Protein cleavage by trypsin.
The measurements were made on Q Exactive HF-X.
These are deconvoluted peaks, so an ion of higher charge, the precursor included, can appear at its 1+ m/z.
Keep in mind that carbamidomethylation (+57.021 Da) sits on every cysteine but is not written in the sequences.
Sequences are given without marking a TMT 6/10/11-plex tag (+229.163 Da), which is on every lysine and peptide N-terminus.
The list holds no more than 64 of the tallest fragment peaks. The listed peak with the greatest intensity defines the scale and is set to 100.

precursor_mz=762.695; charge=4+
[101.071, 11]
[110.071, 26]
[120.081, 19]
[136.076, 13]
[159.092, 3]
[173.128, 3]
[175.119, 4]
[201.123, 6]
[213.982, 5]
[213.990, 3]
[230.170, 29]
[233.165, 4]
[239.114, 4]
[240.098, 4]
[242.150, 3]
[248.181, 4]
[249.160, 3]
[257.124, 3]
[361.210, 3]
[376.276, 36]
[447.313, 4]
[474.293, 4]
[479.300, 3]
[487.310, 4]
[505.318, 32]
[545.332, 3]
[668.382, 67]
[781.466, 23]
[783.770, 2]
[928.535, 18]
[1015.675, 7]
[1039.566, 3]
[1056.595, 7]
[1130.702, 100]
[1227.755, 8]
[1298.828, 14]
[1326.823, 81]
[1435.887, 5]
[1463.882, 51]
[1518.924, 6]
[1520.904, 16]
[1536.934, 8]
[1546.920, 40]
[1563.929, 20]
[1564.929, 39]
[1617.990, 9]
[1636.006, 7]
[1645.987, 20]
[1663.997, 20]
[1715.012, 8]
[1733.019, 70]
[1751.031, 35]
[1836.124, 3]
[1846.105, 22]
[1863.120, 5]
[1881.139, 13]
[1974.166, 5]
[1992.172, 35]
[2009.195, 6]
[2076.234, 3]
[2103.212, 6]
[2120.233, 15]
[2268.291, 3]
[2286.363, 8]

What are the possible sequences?
- MLALKDPVHTVSLQQFIYEK | very strong

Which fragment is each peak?
Q immonium = 101.071 | H immonium = 110.071 | F immonium = 120.081 | Y immonium = 136.076 | internal TV-CO = 173.128 | internal TV = 201.123 | tag ion = 230.170 | internal HT = 239.114 | internal LQ = 242.150 | internal QQ = 257.124 | b1 = 361.210 | y1 = 376.276 | b2 = 474.293 | y2-H2O = 487.310 | y2 = 505.318 | b3 = 545.332 | y3 = 668.382 | y4 = 781.466 | y5 = 928.535 | b5 = 1015.675 | y6-NH3 = 1039.566 | y6 = 1056.595 | b6 = 1130.702 | b7 = 1227.755 | a8 = 1298.828 | b8 = 1326.823 | a9 = 1435.887 | b9 = 1463.882 | a10 = 1536.934 | b10-H2O = 1546.920 | b10 = 1564.929 | a11 = 1636.006 | b11-H2O = 1645.987 | b11 = 1663.997 | b12-H2O = 1733.019 | b12 = 1751.031 | b13-H2O = 1846.105 | b14-H2O = 1974.166 | b14 = 1992.172 | b15-NH3 = 2103.212 | b15 = 2120.233

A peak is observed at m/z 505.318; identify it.
At m/z 505.318 the ion is y2, which denotes the last 2 residues (EK), charge 1+.